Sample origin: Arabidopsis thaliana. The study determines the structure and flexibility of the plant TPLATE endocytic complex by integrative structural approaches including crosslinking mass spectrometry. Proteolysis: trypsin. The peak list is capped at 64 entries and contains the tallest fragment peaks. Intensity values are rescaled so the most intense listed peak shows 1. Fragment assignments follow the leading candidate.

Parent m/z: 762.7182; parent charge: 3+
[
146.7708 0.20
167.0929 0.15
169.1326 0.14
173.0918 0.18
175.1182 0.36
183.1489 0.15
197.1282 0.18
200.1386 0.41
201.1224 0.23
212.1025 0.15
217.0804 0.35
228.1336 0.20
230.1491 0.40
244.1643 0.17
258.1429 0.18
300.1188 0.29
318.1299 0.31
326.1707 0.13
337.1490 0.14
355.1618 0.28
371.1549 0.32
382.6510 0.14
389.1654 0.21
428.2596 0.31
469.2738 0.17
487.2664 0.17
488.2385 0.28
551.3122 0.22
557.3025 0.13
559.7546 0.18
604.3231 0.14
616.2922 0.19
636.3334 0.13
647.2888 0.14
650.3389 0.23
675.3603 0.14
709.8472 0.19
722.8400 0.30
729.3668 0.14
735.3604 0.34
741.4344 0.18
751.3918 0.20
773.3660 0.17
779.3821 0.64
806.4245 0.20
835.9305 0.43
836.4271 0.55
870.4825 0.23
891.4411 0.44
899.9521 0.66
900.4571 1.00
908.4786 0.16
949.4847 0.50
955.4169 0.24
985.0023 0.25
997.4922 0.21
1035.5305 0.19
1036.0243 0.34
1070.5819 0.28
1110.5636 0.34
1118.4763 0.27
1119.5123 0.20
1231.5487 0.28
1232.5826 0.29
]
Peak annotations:
y1+	175.1182
y4+	487.2664
y5+	647.2888
y7+	955.4169
y8+	1118.4763
y9+	1231.5487
y11++	722.8400
y12++	779.3821
y13++	835.9305
y14++	899.9521
y15++	949.4847
y16++	985.0023
y17++	1035.5305
b2+	217.0804
b3+	318.1299
b4+	389.1654
b5+	488.2385
b6+	616.2922
b7+	729.3668
b3-H2O+	300.1188
b4-H2O+	371.1549
b15-H2O++	891.4411
int. TA	173.0918
int. VQ-CO	200.1386
int. VQ	228.1336
int. QILN	469.2738
y13++ isotope	836.4271
y14++ isotope	900.4571
y17++ isotope	1036.0243
Best hit: TDTAVQILNVLYH(+57.02)NC(+57.02)PSQR, probability 75%; alternatively anything else, probability 25%